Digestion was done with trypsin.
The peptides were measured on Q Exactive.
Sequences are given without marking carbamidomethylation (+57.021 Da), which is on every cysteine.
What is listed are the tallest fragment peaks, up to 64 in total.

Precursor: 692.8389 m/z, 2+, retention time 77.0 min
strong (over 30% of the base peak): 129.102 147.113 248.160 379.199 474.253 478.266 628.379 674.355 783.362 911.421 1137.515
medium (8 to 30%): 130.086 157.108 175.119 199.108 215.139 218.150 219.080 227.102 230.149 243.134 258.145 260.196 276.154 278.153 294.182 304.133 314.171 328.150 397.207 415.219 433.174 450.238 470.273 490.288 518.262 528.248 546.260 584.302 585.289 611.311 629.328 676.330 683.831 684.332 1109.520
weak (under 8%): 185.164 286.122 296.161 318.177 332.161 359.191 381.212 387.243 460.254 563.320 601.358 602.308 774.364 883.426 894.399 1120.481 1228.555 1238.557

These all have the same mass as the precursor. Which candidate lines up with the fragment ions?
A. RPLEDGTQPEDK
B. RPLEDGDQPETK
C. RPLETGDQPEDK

Chosen: B (RPLEDGDQPETK). b and y ions matched: 5 for A, 11 for B and 3 for C.

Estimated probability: 0.99
Fragment ions: 129.102 y1-H2O, 130.086 y1-NH3, 147.113 y1, 199.108 internal-PE-CO, 215.139 internal-LE-CO, 227.102 internal-PE, 230.149 y2-H2O, 243.134 internal-LE, 248.160 y2, 328.150 internal-PET, 359.191 y3-H2O, 474.253 y4, 584.302 y5-H2O, 585.289 y5-NH3, 602.308 y5, 611.311 b5, 683.831 parent-H2O 2+, 684.332 parent-NH3 2+, 774.364 y7, 783.362 b7, 883.426 a8, 894.399 b8-NH3, 911.421 b8, 1109.520 a10, 1120.481 b10-NH3, 1137.515 b10, 1228.555 y11, 1238.557 b11